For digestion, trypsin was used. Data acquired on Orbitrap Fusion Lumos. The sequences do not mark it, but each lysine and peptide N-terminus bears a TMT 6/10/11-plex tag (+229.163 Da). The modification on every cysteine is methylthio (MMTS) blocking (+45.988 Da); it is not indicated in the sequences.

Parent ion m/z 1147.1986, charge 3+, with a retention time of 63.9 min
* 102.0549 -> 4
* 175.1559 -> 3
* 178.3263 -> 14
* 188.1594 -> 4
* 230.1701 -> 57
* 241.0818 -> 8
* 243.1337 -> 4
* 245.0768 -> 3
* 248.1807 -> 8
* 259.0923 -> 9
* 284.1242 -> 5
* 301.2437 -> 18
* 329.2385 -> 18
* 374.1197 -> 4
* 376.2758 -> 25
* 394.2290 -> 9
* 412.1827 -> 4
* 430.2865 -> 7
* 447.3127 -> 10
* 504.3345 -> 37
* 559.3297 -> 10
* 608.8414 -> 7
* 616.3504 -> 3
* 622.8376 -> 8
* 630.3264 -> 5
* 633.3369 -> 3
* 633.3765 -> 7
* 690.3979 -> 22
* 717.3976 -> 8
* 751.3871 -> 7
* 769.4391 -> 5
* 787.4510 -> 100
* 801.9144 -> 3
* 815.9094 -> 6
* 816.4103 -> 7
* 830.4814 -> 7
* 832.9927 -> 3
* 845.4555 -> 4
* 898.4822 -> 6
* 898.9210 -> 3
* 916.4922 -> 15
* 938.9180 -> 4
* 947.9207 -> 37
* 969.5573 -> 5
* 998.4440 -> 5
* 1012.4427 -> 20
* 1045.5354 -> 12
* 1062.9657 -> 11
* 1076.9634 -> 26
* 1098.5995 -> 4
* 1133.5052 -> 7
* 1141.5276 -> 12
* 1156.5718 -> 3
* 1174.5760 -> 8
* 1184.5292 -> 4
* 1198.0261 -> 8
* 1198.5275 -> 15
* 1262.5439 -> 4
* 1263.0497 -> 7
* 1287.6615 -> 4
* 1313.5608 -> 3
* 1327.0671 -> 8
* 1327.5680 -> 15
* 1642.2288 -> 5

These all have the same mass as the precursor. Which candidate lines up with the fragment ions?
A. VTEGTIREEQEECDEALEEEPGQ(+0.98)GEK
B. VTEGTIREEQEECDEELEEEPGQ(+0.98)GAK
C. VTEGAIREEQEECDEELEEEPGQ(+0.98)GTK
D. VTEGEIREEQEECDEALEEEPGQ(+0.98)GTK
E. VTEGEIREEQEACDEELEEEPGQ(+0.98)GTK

Option B.

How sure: 99%
What each peak is:
* 376.2758 = y1
* 447.3127 = y2
* 504.3345 = y3
* 633.3765 = y4
* 690.3979 = y5
* 787.4510 = y6
* 394.2290 = y6^2
* 916.4922 = y7
* 1045.5354 = y8
* 1174.5760 = y9
* 1287.6615 = y10
* 329.2385 = b1
* 430.2865 = b2
* 559.3297 = b3
* 616.3504 = b4
* 717.3976 = b5
* 830.4814 = b6
* 622.8376 = b9^2
* 751.3871 = b11^2
* 815.9094 = b12^2
* 947.9207 = b14^2
* 1012.4427 = b15^2
* 1076.9634 = b16^2
* 1133.5052 = b17^2
* 1198.0261 = b18^2
* 1262.5439 = b19^2
* 1327.0671 = b20^2
* 898.4822 = y7-H2O
* 1156.5718 = y9-H2O
* 969.5573 = b7-NH3
* 1098.5995 = b8-NH3
* 938.9180 = b14-H2O^2
* 301.2437 = a1
* 1141.5276 = precursor-NH3^3
* 241.0818 = internal EE-H2O
* 243.1337 = internal EL
* 245.0768 = internal DE
* 259.0923 = internal EE
* 284.1242 = internal EPG
* 374.1197 = internal DEE
* 412.1827 = internal PGQ(+0.98)GA
* 102.0549 = Imm-E
* 230.1701 = cleaved tag
* 816.4103 = b12^2 iso1
* 1198.5275 = b18^2 iso1
* 1263.0497 = b19^2 iso1
* 1327.5680 = b20^2 iso1